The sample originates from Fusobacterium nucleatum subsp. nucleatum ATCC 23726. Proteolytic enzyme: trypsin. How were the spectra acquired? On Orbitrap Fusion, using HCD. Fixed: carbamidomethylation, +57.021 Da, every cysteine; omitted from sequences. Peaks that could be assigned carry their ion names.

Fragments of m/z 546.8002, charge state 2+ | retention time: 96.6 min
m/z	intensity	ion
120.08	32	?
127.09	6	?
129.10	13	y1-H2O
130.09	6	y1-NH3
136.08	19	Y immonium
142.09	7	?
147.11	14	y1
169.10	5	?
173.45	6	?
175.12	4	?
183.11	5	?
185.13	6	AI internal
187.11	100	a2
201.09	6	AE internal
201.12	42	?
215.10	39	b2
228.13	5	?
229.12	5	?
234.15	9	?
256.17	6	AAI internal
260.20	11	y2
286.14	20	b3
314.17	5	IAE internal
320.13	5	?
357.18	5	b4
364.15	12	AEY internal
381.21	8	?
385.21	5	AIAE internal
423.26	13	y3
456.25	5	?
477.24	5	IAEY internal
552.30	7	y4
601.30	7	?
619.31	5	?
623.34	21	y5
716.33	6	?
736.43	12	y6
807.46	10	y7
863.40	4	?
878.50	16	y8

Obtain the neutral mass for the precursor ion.
The calculation (m/z − 1.00728) × 2 returns 1091.586 Da.

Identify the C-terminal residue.
Lysine (K).

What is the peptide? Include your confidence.
DVAAIAEYLK
How sure: confident, 99%

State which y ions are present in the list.
y1, y2, y3, y4, y5, y6, y7 and y8.

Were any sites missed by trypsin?
None present.

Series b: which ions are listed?
b2, b3 and b4.